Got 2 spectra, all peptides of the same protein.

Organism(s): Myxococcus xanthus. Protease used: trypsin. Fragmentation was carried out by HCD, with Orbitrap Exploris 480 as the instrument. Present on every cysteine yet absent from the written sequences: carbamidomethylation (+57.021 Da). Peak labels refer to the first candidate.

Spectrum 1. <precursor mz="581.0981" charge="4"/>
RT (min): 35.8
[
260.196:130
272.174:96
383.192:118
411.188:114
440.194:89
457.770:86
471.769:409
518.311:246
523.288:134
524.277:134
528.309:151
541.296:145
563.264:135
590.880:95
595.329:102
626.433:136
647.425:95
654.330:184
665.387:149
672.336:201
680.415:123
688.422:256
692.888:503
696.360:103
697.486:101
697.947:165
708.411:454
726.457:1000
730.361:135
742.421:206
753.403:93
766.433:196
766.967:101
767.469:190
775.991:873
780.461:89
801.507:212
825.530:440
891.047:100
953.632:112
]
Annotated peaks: 626.433 = y5, 825.530 = y7, 953.632 = y8, 590.880 = y10++, 647.425 = y11++, 697.947 = y12++, 726.457 = y13++, 775.991 = y14++, 891.047 = y16++, 541.296 = b5, 672.336 = b6, 411.188 = b4-NH3, 523.288 = b5-H2O, 524.277 = b5-NH3, 654.330 = b6-H2O, 753.403 = b7-H2O
Putative peptide: QADLLMVVGTINLKQAPILKR (prob. 99%)

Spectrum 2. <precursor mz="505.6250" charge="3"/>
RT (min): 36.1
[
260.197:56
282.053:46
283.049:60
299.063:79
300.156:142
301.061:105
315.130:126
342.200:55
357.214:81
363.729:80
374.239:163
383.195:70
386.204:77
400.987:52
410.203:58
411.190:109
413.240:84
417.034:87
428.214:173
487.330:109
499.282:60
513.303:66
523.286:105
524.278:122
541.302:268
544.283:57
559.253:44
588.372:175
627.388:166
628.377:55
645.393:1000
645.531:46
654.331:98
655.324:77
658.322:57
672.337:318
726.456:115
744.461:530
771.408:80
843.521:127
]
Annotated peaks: 260.197 = y2, 374.239 = y3, 588.372 = y5, 645.393 = y6, 744.461 = y7, 315.130 = b3, 428.214 = b4, 541.302 = b5, 672.337 = b6, 771.408 = b7, 357.214 = y3-NH3, 627.388 = y6-H2O, 726.456 = y7-H2O, 363.729 = y7-H2O++, 410.203 = b4-H2O, 411.190 = b4-NH3, 523.286 = b5-H2O, 654.331 = b6-H2O, 513.303 = a5, 300.156 = internal ADL, 342.200 = internal DLL, 386.204 = internal GTIN, 413.240 = internal ADLL
Putative peptide: QADLLMVVGTINLK (prob. 99%)

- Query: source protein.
  NADH-quinone oxidoreductase subunit B (nuoB, Q1D8S3).

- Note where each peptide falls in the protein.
  QADLLMVVGTINLK (75-88), QADLLMVVGTINLKQAPILKR (75-95).

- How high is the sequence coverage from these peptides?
  21 out of 187 residues (11%).